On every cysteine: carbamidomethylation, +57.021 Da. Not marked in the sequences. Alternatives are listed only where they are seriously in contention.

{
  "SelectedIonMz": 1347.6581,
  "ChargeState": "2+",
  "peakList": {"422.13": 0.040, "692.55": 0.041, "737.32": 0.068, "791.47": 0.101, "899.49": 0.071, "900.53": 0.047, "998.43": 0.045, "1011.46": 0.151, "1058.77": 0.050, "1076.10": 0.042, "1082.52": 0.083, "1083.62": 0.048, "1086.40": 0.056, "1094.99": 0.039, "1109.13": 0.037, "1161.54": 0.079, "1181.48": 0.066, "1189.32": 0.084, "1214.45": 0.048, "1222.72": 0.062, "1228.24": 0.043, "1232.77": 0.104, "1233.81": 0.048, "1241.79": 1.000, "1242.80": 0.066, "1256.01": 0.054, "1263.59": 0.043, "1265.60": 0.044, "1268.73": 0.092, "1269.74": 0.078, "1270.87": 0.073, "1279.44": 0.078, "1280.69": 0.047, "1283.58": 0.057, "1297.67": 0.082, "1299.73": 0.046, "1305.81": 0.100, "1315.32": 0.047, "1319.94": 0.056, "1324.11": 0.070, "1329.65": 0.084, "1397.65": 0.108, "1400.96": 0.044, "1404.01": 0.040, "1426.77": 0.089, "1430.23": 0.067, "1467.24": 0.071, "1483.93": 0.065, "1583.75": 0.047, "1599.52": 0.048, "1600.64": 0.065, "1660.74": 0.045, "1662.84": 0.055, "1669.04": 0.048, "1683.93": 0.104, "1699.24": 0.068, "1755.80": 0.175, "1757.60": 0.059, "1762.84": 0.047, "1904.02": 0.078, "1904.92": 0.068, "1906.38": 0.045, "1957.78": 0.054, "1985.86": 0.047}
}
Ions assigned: 1241.79 = y23++ | 1755.80 = y16 | 1011.46 = y9 | 1397.65 = y13 | 1232.77 = y23-H2O++ | 1683.93 = b16 | 791.47 = y7 | 1268.73 = y12 | 1426.77 = b13 | 1082.52 = y10 | 1297.67 = b12 | 1904.02 = b18 | 737.32 = b7 | 1904.92 = b18 isotope | 1483.93 = b14 | 1957.78 = y18 | 1583.75 = y14 | 1985.86 = b19-NH3 | 1280.69 = b12-NH3 | 692.55 = y6 | 422.13 = y3
Proposed peptide: VIPVLSQSDGDWEGEAGYVQAAFQK
Match confidence: very high, 99%
Competing matches: none
PTMs: none | Monoisotopic mass: 2693.2973 Da | Matched intensity: 52% | Species: Ceratopteris richardii | Measured neutral mass: 2693.302 Da

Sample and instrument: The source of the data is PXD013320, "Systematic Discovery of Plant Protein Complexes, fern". Taxonomy: Ceratopteris richardii. The sample: run type: fraction series; material: frond extract; extract: native extract, size exclusion chromatography. Cleaved with trypsin. Spectra from Orbitrap Fusion. The fragment scans are low resolution (about ±0.5 m/z).